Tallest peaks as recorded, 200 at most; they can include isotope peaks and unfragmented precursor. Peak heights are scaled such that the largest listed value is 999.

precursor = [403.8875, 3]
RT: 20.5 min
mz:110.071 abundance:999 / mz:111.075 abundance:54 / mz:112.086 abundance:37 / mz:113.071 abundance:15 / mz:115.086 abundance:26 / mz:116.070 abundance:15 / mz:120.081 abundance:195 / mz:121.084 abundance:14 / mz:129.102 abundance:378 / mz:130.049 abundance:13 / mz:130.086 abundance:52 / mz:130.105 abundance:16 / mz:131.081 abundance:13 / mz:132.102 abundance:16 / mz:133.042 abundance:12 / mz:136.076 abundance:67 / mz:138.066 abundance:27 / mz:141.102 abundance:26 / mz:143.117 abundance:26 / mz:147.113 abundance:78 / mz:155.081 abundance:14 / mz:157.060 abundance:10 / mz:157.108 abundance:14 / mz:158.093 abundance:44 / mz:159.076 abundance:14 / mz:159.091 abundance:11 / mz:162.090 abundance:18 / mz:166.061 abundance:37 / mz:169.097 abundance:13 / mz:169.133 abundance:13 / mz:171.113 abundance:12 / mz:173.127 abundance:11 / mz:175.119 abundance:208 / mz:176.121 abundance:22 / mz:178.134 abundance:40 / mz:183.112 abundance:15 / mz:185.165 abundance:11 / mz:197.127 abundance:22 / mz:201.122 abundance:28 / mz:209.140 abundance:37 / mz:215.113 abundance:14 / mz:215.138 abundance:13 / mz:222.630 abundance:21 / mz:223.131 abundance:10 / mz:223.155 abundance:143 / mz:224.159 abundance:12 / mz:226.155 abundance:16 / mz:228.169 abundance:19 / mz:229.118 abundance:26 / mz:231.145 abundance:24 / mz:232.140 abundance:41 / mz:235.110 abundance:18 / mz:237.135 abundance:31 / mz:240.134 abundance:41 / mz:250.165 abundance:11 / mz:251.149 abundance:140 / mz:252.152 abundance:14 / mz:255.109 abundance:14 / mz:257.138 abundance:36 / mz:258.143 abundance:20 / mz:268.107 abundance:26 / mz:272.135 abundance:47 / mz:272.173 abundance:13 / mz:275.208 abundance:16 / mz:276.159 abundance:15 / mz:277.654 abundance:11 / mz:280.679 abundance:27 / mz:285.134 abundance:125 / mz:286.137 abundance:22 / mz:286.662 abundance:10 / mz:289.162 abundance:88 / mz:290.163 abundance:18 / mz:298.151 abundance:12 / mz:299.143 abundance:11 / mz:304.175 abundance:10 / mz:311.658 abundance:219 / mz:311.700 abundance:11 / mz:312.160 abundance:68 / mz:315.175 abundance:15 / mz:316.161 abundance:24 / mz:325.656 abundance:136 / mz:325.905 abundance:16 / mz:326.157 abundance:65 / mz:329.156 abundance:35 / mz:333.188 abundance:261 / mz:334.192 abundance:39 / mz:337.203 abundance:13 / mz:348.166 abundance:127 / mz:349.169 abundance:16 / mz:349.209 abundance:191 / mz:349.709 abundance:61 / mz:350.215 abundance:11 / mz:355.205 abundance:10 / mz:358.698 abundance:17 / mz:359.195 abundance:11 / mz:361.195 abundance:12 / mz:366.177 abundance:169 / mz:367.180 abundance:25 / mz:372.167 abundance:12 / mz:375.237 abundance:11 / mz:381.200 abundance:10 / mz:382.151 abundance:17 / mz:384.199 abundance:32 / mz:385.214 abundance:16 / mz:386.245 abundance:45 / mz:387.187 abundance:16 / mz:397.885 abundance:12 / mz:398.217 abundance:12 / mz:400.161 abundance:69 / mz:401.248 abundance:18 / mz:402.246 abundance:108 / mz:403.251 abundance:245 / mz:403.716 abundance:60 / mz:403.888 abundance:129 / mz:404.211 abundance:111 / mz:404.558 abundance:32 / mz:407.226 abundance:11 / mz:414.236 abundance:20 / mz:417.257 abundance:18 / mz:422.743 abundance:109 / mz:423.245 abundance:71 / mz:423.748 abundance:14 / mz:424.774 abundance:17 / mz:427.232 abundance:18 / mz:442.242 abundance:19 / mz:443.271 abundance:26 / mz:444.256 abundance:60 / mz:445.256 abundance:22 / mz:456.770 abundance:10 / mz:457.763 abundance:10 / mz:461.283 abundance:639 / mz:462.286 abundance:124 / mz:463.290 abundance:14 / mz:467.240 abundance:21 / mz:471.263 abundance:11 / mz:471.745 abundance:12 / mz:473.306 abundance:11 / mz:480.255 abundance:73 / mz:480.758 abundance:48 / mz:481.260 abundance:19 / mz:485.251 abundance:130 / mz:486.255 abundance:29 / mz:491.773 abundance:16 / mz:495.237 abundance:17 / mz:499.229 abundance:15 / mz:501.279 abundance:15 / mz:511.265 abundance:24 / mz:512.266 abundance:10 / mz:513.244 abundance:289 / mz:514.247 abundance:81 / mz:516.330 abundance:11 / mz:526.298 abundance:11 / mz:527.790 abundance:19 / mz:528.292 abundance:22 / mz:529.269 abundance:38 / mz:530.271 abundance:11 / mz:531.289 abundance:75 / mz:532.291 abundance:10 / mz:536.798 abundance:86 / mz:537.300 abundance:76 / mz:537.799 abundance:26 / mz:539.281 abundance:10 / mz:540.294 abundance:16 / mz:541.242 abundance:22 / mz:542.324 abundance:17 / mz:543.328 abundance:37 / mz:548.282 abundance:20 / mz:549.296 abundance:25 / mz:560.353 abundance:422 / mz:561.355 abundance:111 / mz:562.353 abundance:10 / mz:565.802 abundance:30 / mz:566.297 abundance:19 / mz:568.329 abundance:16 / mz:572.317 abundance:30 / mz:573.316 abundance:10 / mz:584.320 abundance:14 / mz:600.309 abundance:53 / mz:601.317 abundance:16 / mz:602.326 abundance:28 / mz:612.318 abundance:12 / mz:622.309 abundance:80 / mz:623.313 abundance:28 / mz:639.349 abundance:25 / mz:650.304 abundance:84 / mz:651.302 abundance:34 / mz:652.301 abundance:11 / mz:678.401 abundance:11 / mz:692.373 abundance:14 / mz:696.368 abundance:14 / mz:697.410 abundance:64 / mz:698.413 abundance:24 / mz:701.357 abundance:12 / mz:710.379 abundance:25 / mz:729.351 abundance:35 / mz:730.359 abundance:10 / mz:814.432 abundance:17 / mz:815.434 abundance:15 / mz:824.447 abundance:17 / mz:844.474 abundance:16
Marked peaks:
  175.119 y(1) +R
  232.140 y(2) +G
  333.188 y(3) +T
  461.283 y(4) +K
  231.145 y(4)²⁺
  560.353 y(5) +V
  280.679 y(5)²⁺
  697.410 y(6) +H
  349.209 y(6)²⁺
  844.474 y(7) +F
  422.743 y(7)²⁺
  480.255 y(8)²⁺ +D
  536.798 y(9)²⁺ +L
  251.149 b(2) +HL
  366.177 b(3) +D
  513.244 b(4) +F
  650.304 b(5) +H
  325.656 b(5)²⁺
  157.108 y(1)-H2O
  158.093 y(1)-NH3
  215.113 y(2)-NH3
  315.175 y(3)-H2O
  316.161 y(3)-NH3
  443.271 y(4)-H2O
  444.256 y(4)-NH3
  222.630 y(4)-NH3²⁺
  543.328 y(5)-NH3
  471.745 y(8)-NH3²⁺
  527.790 y(9)-H2O²⁺
  348.166 b(3)-H2O
  495.237 b(4)-H2O
  223.155 a(2)
  485.251 a(4)
  622.309 a(5)
  397.885 precursor-H2O³⁺
  403.888 precursor³⁺
  131.081 int. TG-CO
  159.076 int. TG
  201.122 int. LD-CO
  209.140 int. HV-CO
  228.169 int. VK
  229.118 int. LD
  237.135 int. HV
  257.138 int. FH-CO
  285.134 int. FH
  400.161 int. DFH
  499.229 int. DFHV
  110.071 imm H
  112.086 imm R-NH3
  120.081 imm F
  111.075 imm H+i
  121.084 imm F+i
  176.121 y(1)+i
  223.131 y(4)-NH3²⁺+i
  224.159 a(2)+i
  252.152 b(2)+i
  286.137 int. FH+i
  326.157 b(5)²⁺+i
  334.192 y(3)+i
  349.169 b(3)-H2O+i
  349.709 y(6)²⁺+i
  367.180 b(3)+i
  398.217 precursor-H2O³⁺+i
  423.245 y(7)²⁺+i
  423.748 y(7)²⁺+2i
  445.256 y(4)-NH3+i
  462.286 y(4)+i
  463.290 y(4)+2i
  480.758 y(8)²⁺+i
  481.260 y(8)²⁺+2i
  486.255 a(4)+i
  514.247 b(4)+i
  528.292 y(9)-H2O²⁺+i
  537.300 y(9)²⁺+i
  537.799 y(9)²⁺+2i
  561.355 y(5)+i
  562.353 y(5)+2i
  623.313 a(5)+i
  651.302 b(5)+i
  652.301 b(5)+2i
  698.413 y(6)+i
What it could be:
#1 HLDFHVKTGR | 0.99
Explained intensity: 66%
Cleavages seen: 9 of 9
Order taken from the database: none

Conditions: Recorded for this sample: run type: standard. MS/MS fragmentation: HCD. No biological sample was used; the peptides were synthesised.